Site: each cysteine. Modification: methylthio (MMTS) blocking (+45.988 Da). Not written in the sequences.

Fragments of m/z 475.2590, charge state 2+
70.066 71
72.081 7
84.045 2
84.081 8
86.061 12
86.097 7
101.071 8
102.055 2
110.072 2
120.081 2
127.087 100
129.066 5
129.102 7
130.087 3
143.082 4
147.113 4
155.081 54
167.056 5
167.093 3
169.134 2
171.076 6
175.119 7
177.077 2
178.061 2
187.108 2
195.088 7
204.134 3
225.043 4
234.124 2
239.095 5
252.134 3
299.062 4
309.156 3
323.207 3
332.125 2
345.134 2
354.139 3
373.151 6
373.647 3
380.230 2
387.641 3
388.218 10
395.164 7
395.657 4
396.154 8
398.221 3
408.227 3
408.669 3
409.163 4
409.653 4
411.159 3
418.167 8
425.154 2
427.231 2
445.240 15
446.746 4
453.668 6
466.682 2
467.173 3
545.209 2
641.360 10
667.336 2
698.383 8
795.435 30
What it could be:
  GPPGPVGPSGK | 99%
Modified residues: none
Formula: C42H68N12O13
Theoretical neutral mass: 948.5029 Da
Error: +0.6 ppm
Share of listed intensity explained: 67%
Bond coverage: 8 of 10
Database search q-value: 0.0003
Peak annotations:
127.087	a2
70.066	imm. P
155.081	b2
795.435	y9
445.240	y5
641.360	y7
388.218	y4
84.081	imm. K-NH3
698.383	y8
129.102	y1-H2O
72.081	imm. V
147.113	y1
446.746	y10++
252.134	b3
309.156	b4
204.134	y2
398.221	y9++
408.227	int PGPVG
130.087	y1-NH3
234.124	b3-H2O
187.108	y2-NH3
427.231	y5-H2O

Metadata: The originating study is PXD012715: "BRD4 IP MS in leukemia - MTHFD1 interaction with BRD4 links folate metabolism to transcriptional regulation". The sample originates from Homo sapiens. Sample conditions: material: nuclear extract of leukemia cells; treatment: IgG control pull-down; extract: BRD4 immunopurification, on-bead digest. Protease for the digest: trypsin. The measurements used Q Exactive as the mass spectrometer and HCD for fragmentation.